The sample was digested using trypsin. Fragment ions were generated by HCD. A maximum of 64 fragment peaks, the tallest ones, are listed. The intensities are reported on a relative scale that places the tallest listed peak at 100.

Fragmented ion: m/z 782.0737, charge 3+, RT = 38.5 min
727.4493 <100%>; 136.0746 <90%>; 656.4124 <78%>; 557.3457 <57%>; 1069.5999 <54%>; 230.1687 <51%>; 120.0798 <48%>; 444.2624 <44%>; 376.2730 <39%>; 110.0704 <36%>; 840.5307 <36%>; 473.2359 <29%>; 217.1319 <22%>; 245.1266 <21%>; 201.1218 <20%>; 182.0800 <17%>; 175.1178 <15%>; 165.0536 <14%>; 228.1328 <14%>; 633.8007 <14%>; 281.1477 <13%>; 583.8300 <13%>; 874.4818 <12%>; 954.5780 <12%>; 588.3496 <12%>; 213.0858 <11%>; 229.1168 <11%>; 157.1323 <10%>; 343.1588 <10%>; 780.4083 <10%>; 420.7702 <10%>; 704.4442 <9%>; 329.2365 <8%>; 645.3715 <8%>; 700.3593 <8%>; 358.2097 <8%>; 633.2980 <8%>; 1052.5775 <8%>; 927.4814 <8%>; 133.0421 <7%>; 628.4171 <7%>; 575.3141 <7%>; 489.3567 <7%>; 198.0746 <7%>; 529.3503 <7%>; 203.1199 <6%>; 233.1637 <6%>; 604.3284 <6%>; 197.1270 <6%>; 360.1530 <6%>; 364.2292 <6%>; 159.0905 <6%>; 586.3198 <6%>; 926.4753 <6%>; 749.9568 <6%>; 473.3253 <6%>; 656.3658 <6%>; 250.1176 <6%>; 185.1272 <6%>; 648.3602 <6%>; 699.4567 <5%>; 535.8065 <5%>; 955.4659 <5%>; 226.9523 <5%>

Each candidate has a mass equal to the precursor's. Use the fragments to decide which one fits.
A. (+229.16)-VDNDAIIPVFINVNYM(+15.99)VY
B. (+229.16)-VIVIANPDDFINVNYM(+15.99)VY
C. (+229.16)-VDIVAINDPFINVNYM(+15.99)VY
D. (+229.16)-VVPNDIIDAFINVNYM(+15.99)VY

C
Matching b and y ions: 4 for A, 3 for B, 10 for C and 3 for D.

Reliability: fairly high, 85%
Peaks accounted for:
* 182.0800 = y1
* 281.1477 = y2
* 329.2365 = b1
* 444.2624 = b2
* 557.3457 = b3
* 656.4124 = b4
* 727.4493 = b5
* 840.5307 = b6
* 954.5780 = b7
* 1069.5999 = b8
* 1052.5775 = b8-NH3
* 529.3503 = a3
* 628.4171 = a4
* 699.4567 = a5
* 157.1323 = int. AI-CO
* 185.1272 = int. AI
* 201.1218 = int. DI-CO
* 213.0858 = int. DP
* 217.1319 = int. PF-CO
* 228.1328 = int. IN
* 229.1168 = int. DI
* 245.1266 = int. PF
* 343.1588 = int. IND
* 358.2097 = int. PFI
* 360.1530 = int. DPF
* 473.2359 = int. DPFI
* 120.0798 = immonium F
* 136.0746 = immonium Y
* 230.1687 = cleaved tag